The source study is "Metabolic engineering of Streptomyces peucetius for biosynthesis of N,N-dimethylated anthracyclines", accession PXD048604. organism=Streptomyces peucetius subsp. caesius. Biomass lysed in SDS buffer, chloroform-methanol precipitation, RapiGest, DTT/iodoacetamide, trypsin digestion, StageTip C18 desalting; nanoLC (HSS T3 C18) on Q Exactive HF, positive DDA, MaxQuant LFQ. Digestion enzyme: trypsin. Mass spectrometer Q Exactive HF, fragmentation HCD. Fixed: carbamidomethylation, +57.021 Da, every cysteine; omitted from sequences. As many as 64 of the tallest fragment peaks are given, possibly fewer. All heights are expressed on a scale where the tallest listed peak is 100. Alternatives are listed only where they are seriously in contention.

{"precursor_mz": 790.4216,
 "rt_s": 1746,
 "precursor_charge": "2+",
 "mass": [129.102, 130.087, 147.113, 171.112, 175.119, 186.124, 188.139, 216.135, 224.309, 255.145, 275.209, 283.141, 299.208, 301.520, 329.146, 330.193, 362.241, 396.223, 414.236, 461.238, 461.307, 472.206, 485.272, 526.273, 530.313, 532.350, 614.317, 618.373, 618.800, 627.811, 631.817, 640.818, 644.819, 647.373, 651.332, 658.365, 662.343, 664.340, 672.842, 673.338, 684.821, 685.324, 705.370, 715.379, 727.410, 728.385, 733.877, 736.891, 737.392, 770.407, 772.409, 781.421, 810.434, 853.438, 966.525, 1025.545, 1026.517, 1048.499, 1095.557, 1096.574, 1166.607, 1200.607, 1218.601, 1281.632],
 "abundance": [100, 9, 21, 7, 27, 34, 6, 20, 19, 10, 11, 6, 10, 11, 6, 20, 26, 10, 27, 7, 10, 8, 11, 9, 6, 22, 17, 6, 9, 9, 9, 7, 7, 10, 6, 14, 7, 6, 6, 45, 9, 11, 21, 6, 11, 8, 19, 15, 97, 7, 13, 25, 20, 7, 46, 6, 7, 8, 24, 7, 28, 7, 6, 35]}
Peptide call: LGKDAEGVYDAVSKK
Probability: 99%
Calculated monoisotopic mass: 1578.8253 Da
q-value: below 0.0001
Precursor neutral mass: 1578.829 Da
Identified fragments: 129.102: y_1-H2O; 966.525: y_9; 1281.632: y_12; 186.124: int(GK); 1166.607: y_11; 414.236: b_4; 362.241: y_3; 781.421: parent-H2O++; 1095.557: y_10; 532.350: y_5; 705.370: y_13++; 147.113: y_1; 216.135: int(SK); 810.434: y_7; 733.877: y_14++; 614.317: b_6; 485.272: b_5; 275.209: y_2; 647.373: y_6; 299.208: b_3; 396.223: b_4-H2O; 461.307: y_4; 130.087: y_1-NH3; 1048.499: b_10; 1200.607: b_12-H2O; 770.407: b_8; 171.112: b_2; 1218.601: b_12; 188.139: int(SK-CO)